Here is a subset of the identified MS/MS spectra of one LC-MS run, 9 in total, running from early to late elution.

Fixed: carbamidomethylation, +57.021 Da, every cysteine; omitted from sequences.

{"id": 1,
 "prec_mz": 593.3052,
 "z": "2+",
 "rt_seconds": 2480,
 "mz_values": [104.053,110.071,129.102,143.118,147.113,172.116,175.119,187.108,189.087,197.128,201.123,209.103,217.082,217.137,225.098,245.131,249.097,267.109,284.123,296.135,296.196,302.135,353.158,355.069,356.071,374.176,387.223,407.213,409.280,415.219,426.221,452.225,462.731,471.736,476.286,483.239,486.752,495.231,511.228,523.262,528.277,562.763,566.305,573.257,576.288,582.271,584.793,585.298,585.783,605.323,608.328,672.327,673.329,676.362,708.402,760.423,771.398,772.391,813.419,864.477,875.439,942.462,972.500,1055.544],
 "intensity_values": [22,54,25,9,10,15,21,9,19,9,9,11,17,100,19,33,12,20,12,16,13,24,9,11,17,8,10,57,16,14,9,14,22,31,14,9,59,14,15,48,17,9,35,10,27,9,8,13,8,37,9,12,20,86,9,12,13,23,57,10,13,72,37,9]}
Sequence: VSDIVVM[+15.9949]GHGR
Match confidence: 90%
Other candidates: nothing close
Bonds covered: 7 of 10 | Measured neutral mass: 1184.596 Da
Annotation:
m/z 104.053: M immonium
m/z 110.071: H immonium
m/z 175.119: y1
m/z 187.108: b2
m/z 284.123: b3-H2O
m/z 302.135: b3
m/z 387.223: a4
m/z 415.219: b4
m/z 426.221: y4
m/z 573.257: y5
m/z 584.793: parent-NH3++
m/z 608.328: y6-CH4SO
m/z 672.327: y6
m/z 771.398: y7
Further peaks fit a co-eluting peptide: MIEHAETLSR/2 at m/z 593.80, with b2 245.131, b3 374.176, y4 476.286, b5 582.271, y5 605.323, y6 676.362, y7 813.419, y8 942.462, y9 1055.544

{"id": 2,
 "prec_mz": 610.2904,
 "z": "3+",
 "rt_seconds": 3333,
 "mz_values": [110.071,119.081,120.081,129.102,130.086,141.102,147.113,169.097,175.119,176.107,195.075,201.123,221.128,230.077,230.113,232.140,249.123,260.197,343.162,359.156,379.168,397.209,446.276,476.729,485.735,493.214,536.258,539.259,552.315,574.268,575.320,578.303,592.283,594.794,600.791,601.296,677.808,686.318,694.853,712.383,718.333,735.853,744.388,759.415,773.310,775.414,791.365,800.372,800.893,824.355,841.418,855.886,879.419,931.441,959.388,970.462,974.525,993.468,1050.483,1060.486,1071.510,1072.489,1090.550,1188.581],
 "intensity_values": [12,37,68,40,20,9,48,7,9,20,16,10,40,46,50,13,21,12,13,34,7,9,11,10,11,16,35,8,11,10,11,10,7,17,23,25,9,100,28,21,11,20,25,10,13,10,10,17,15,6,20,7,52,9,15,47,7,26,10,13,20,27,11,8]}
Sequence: TQEVPSGHNPDDYITR
Match confidence: 90%
Other candidates: nothing close
Bonds covered: 7 of 15 | Measured neutral mass: 1827.849 Da
Annotation:
m/z 110.071: H immonium
m/z 175.119: y1
m/z 230.113: b2
m/z 359.156: b3
m/z 493.214: PSGHN internal
m/z 552.315: y4
m/z 677.808: y12-NH3++
m/z 686.318: y12++
m/z 735.853: y13++
m/z 791.365: y14-H2O++
m/z 800.372: y14++
m/z 855.886: y15-NH3++
m/z 879.419: y7
m/z 993.468: y8
Further peaks fit a co-eluting peptide: FTEEHEWLK/2 at m/z 609.79, with y1 147.113, b2 249.123, y2 260.197, y3 446.276, y4 575.320, b6 773.310, y6 841.418, b7 959.388, y7 970.462, y8 1071.510

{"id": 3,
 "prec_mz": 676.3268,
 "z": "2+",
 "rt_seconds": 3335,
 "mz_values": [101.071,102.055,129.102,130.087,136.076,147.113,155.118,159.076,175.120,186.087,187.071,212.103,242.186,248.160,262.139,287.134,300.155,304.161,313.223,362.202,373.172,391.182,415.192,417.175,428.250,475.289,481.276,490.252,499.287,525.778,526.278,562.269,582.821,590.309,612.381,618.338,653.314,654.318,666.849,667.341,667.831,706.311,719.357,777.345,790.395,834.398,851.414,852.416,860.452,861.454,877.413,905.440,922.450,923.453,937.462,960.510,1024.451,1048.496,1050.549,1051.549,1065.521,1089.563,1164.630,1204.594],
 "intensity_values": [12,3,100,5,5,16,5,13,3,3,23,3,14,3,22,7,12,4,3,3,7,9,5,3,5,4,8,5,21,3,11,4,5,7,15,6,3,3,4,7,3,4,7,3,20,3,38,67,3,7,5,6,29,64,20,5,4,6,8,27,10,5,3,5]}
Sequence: TGQQFAEDLNTK
Match confidence: 99%
Other candidates: nothing close
Bonds covered: 10 of 11 | Measured neutral mass: 1350.639 Da
Annotation:
m/z 101.071: Q immonium
m/z 102.055: E immonium
m/z 129.102: y1-H2O
m/z 130.087: y1-NH3
m/z 147.113: y1
m/z 159.076: b2
m/z 248.160: y2
m/z 287.134: b3
m/z 362.202: y3
m/z 415.192: b4
m/z 475.289: y4
m/z 590.309: y5
m/z 719.357: y6
m/z 790.395: y7
m/z 937.462: y8
m/z 1048.496: y9-NH3
m/z 1065.521: y9

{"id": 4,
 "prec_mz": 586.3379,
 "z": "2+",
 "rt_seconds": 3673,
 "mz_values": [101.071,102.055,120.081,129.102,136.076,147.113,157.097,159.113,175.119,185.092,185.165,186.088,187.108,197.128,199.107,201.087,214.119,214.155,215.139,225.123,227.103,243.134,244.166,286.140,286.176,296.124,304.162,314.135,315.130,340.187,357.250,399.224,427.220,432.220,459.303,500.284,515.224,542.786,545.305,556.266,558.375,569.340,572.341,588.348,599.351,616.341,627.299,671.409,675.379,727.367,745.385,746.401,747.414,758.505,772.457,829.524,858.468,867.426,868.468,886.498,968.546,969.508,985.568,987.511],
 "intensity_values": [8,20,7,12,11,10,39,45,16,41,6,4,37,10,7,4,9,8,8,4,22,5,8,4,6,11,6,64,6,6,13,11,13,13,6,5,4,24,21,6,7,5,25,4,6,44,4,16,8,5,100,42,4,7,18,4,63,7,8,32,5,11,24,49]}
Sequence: SVVNTVGGTPLK
Match confidence: 99%
Other candidates: nothing close
Bonds covered: 7 of 11 | Measured neutral mass: 1170.661 Da
Annotation:
m/z 129.102: y1-H2O
m/z 147.113: y1
m/z 159.113: a2
m/z 187.108: b2
m/z 214.119: VGG internal
m/z 286.176: b3
m/z 357.250: y3
m/z 572.341: y6
m/z 671.409: y7
m/z 772.457: y8
m/z 886.498: y9
m/z 968.546: y10-NH3
m/z 985.568: y10
Further peaks fit a co-eluting peptide: SPEIEALQER/2 at m/z 586.30, with y1 175.119, b2 185.092, y2 304.162, b3 314.135, b4 427.220, y3 432.220, y4 545.305, b5 556.266, y5 616.341, b6 627.299, y6 745.385, y7 858.468, y8 987.511

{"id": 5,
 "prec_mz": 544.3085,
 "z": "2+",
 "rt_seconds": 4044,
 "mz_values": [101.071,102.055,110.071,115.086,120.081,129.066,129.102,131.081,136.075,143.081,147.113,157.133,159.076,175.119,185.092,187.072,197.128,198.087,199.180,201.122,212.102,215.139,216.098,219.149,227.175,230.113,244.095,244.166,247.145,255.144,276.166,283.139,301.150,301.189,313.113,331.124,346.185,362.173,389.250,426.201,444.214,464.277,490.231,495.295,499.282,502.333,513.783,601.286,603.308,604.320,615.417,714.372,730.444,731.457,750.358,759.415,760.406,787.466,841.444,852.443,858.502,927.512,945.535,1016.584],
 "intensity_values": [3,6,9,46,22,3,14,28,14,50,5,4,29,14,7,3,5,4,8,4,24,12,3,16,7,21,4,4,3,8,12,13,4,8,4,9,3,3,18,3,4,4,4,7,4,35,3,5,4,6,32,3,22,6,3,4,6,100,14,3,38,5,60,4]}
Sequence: AASAGDILITR
Match confidence: 99%
Other candidates: nothing close
Bonds covered: 9 of 10 | Measured neutral mass: 1086.602 Da
Annotation:
m/z 101.071: AG-CO internal
m/z 115.086: a2
m/z 129.066: AG internal
m/z 131.081: AS-CO internal
m/z 143.081: b2
m/z 159.076: AS internal
m/z 175.119: y1
m/z 197.128: IT-H2O internal
m/z 198.087: SAG-H2O internal
m/z 199.180: IL-CO internal
m/z 212.102: b3-H2O
m/z 215.139: IT internal
m/z 216.098: SAG internal
m/z 227.175: IL internal
m/z 230.113: b3
m/z 244.095: AGD internal
m/z 276.166: y2
m/z 283.139: b4-H2O
m/z 301.150: b4
m/z 331.124: SAGD internal
m/z 389.250: y3
m/z 502.333: y4
m/z 615.417: y5
m/z 730.444: y6
m/z 787.466: y7
m/z 858.502: y8
m/z 945.535: y9

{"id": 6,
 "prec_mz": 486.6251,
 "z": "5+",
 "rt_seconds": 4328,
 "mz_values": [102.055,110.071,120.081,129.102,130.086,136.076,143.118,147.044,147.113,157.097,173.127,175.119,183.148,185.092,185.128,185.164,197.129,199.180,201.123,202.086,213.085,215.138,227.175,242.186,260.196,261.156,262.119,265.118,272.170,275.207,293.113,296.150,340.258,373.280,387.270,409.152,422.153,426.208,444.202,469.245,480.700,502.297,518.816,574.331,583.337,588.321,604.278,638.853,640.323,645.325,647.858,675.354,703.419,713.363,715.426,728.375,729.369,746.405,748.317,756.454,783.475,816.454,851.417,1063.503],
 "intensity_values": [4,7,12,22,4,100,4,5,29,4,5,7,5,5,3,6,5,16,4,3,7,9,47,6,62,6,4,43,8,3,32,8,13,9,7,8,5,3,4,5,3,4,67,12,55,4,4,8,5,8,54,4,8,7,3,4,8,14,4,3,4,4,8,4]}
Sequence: NFM[+15.9949]PLPDFGGHHPDPNPVHCK
Match confidence: 90%
Other candidates: nothing close
Bonds covered: 8 of 20 | Measured neutral mass: 2428.089 Da
Annotation:
m/z 110.071: H immonium
m/z 120.081: F immonium
m/z 129.102: y1-H2O
m/z 130.086: y1-NH3
m/z 147.113: y1
m/z 262.119: b2
m/z 409.152: b3
m/z 426.208: y7++
m/z 444.202: y3
m/z 604.278: y16+++
m/z 640.323: y5
m/z 851.417: y7
m/z 1063.503: y9
Further peaks fit a co-eluting peptide: YEEPRPIADIVR/3 at m/z 486.60, with y1 175.119, b2 293.113, y3 387.270, b3 422.153, y4 502.297, y7 783.475

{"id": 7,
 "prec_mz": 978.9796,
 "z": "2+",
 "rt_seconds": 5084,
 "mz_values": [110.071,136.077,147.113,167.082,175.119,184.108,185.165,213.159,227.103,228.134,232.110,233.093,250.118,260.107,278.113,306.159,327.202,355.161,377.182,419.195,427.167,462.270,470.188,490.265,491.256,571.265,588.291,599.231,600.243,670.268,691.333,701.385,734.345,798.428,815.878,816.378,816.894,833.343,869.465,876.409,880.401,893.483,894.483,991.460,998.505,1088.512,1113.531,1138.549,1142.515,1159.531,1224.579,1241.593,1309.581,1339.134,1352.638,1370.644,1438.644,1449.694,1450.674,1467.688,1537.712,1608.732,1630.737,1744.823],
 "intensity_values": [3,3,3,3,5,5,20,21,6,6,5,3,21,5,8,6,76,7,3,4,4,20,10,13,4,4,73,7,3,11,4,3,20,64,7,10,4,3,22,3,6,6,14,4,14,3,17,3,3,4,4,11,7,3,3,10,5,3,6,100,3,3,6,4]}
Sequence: VINYPEQDEAPLPGQMR
Match confidence: 99%
Other candidates: nothing close
Bonds covered: 12 of 16 | Measured neutral mass: 1955.945 Da
Annotation:
m/z 136.077: Y immonium
m/z 175.119: y1
m/z 185.165: a2
m/z 213.159: b2
m/z 227.103: PE internal
m/z 228.134: IN internal
m/z 232.110: QM-CO internal
m/z 250.118: NY-CO internal
m/z 260.107: QM internal
m/z 278.113: NY internal
m/z 306.159: y2
m/z 327.202: b3
m/z 355.161: PEQ internal
m/z 462.270: a4
m/z 470.188: PEQD internal
m/z 490.265: b4
m/z 571.265: y5-NH3
m/z 588.291: y5
m/z 599.231: PEQDE internal
m/z 670.268: PEQDEA internal
m/z 734.345: y13++
m/z 798.428: y7
m/z 815.878: y14++
m/z 816.378: y14++ M+1
m/z 869.465: y8
m/z 998.505: y9
m/z 1113.531: y10
m/z 1159.531: b10
m/z 1224.579: y11-NH3
m/z 1241.593: y11
m/z 1352.638: b12-NH3
m/z 1370.644: y12
m/z 1449.694: b13-NH3
m/z 1450.674: y13-NH3
m/z 1467.688: y13
m/z 1630.737: y14

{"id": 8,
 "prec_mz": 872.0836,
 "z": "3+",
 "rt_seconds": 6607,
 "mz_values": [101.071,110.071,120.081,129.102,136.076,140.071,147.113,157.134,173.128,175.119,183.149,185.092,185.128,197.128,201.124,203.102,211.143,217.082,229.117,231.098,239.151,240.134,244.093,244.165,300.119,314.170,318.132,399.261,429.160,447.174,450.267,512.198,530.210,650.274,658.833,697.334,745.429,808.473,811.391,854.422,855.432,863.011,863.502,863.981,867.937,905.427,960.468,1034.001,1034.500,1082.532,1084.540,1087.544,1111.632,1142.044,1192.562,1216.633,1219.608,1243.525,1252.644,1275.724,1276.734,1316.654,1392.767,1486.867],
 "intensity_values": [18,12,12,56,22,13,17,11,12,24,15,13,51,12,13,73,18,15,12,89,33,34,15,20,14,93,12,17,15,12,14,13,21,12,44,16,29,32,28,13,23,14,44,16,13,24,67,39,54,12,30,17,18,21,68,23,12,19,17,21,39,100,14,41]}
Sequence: TETDTFGQIEVAADRYWGAQAER
Match confidence: 90%
Other candidates: nothing close
Bonds covered: 9 of 22 | Measured neutral mass: 2613.229 Da
Annotation:
m/z 101.071: Q immonium
m/z 120.081: F immonium
m/z 136.076: Y immonium
m/z 175.119: y1
m/z 203.102: a2
m/z 231.098: b2
m/z 300.119: TDT-H2O internal
m/z 318.132: TDT internal
m/z 429.160: b4-H2O
m/z 447.174: b4
m/z 530.210: b5-H2O
m/z 697.334: y12++
m/z 811.391: y14++
m/z 867.937: y15++
m/z 960.468: y17++
m/z 1034.001: y18++
m/z 1034.500: y18++ M+1
m/z 1084.540: y19++
m/z 1142.044: y20++
m/z 1192.562: y21++

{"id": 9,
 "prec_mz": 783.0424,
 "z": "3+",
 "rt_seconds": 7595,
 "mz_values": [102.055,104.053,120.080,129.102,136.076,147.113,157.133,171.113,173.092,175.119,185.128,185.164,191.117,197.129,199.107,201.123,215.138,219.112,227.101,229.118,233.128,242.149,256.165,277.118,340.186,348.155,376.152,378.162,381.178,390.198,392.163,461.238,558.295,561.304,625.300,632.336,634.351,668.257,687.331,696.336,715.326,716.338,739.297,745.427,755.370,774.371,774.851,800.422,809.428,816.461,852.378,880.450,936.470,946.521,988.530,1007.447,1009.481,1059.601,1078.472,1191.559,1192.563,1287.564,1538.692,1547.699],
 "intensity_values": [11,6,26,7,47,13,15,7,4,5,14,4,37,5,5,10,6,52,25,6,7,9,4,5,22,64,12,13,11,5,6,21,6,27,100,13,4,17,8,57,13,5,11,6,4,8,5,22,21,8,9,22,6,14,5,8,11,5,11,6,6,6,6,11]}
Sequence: AFELPELPYDYEALAPFM[+15.9949]SK
Match confidence: 99%
Other candidates: nothing close
Bonds covered: 12 of 19 | Measured neutral mass: 2346.105 Da
Annotation:
m/z 102.055: E immonium
m/z 104.053: M immonium
m/z 120.080: F immonium
m/z 129.102: y1-H2O
m/z 136.076: Y immonium
m/z 147.113: y1
m/z 157.133: AL-CO internal
m/z 185.128: AL internal
m/z 191.117: a2
m/z 199.107: PE-CO internal
m/z 219.112: b2
m/z 227.101: PE internal
m/z 256.165: ALA internal
m/z 277.118: FE internal
m/z 340.186: ELP internal
m/z 348.155: b3
m/z 376.152: PYD internal
m/z 381.178: y3
m/z 392.163: PFM[+15.9949] internal
m/z 461.238: b4
m/z 558.295: b5
m/z 561.304: y5-CH4SO
m/z 625.300: y5
m/z 632.336: y6-CH4SO
m/z 668.257: PYDYE internal
m/z 687.331: b6
m/z 696.336: y6
m/z 715.326: PELPYD internal
m/z 745.427: y7-CH4SO
m/z 774.371: y13++
m/z 800.422: b7
m/z 809.428: y7
m/z 816.461: y8-CH4SO
m/z 880.450: y8
m/z 1538.692: b13
m/z 1547.699: y13

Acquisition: A ground-truth metaproteomics dataset built to benchmark statistical methods for differential protein abundance. Six microbes were grown in biological quadruplicate under one or two conditions (temperature, light, medium, or closely related strains) and their peptides were mixed at defined ratios into three background matrices (mouse feces, sterile corn root, gnotobiotic mouse feces), giving 13 mixes of different complexity in quadruplicate; pure cultures were also measured. Digest: trypsin. Acquisition details: instrument Orbitrap Exploris 480, fragmentation HCD.